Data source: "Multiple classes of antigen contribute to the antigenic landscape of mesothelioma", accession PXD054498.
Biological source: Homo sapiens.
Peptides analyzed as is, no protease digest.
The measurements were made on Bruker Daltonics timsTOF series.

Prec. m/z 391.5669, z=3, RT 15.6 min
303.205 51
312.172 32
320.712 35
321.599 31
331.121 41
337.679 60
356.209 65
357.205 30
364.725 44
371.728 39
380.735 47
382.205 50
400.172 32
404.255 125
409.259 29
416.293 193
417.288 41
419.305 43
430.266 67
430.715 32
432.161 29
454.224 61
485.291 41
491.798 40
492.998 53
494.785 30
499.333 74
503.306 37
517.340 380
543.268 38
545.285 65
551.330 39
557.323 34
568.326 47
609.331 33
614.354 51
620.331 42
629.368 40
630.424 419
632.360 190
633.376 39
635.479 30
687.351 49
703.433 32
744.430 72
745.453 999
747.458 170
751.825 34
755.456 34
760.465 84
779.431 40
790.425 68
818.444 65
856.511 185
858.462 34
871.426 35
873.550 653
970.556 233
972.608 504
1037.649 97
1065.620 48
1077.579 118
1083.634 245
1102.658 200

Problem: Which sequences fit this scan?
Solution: AEVKDLTKRI 0.99

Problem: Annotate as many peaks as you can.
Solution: y3 (416.29), y4 (517.34), y5 (630.42), y6 (745.45), y7 (873.55), y8 (972.61), y9(2+) (551.33), b5 (543.27), y4-H2O (499.33), y7-NH3 (856.51), y9-H2O (1083.63), internal EVK (357.21)